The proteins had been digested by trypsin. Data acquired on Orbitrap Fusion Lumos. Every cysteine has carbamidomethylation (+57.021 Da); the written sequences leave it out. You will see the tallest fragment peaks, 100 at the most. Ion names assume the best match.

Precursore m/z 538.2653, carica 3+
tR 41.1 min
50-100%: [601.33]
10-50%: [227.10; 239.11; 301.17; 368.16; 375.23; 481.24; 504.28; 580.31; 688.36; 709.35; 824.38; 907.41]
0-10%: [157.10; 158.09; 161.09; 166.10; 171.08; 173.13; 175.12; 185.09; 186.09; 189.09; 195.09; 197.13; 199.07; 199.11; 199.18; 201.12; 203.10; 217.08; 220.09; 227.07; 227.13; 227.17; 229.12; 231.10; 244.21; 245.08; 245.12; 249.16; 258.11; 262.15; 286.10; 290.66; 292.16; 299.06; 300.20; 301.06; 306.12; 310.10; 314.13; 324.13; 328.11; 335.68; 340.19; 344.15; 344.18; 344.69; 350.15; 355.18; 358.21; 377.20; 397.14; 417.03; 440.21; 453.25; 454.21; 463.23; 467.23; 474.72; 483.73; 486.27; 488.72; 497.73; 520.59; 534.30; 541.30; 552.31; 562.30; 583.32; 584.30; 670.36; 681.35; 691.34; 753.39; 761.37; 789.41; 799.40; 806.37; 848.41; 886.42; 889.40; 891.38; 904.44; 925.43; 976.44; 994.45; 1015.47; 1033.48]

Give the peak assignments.
175.12 -> y1 +R, 262.15 -> y2 +S, 375.23 -> y3 +L, 504.28 -> y4 +E, 601.33 -> y5 +P, 301.17 -> y5^2, 688.36 -> y6 +S, 344.69 -> y6^2, 789.41 -> y7 +T, 904.44 -> y8 +D, 1033.48 -> y9 +E, 239.11 -> b2 +HT, 368.16 -> b3 +E, 481.24 -> b4 +I, 580.31 -> b5 +V, 290.66 -> b5^2, 709.35 -> b6 +E, 355.18 -> b6^2, 824.38 -> b7 +D, 925.43 -> b8 +T, 158.09 -> y1-NH3, 245.12 -> y2-NH3, 358.21 -> y3-NH3, 486.27 -> y4-H2O, 583.32 -> y5-H2O, 584.30 -> y5-NH3, 292.16 -> y5-H2O^2, 670.36 -> y6-H2O, 335.68 -> y6-H2O^2, 886.42 -> y8-H2O, 1015.47 -> y9-H2O, 350.15 -> b3-H2O, 463.23 -> b4-H2O, 562.30 -> b5-H2O, 691.34 -> b6-H2O, 806.37 -> b7-H2O, 907.41 -> b8-H2O, 454.21 -> b8-H2O^2, 994.45 -> b9-H2O, 497.73 -> b9-H2O^2, 453.25 -> a4, 552.31 -> a5, 681.35 -> a6, 157.10 -> internal-SP-CO, 161.09 -> internal-TS-CO, 171.08 -> internal-TS-H2O, 173.13 -> internal-LS-CO, 185.09 -> internal-SP, 189.09 -> internal-TS, 199.07 -> internal-DT-H2O, 199.11 -> internal-PE-CO, 201.12 -> internal-LS, 203.10 -> internal-TE-CO, 217.08 -> internal-DT, 227.07 -> internal-ED-H2O, 227.10 -> internal-PE, 229.12 -> internal-VE, 231.10 -> internal-TE, 245.08 -> internal-ED, 314.13 -> internal-SPE, 340.19 -> internal-PEL, 344.15 -> internal-VED, 344.18 -> internal-TEI

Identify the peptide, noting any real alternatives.
HTEIVEDTSPELSR
Chance of being right: 99%
Close rivals: none

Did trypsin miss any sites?
There are none.

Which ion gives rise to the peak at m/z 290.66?
The ion observed at m/z 290.66 is b5^2. It represents the first 5 residues (HTEIV), charge 2+.

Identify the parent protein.
Phosphotransferase (EHI_098290, A0A8U0WP42), residues 321 to 334.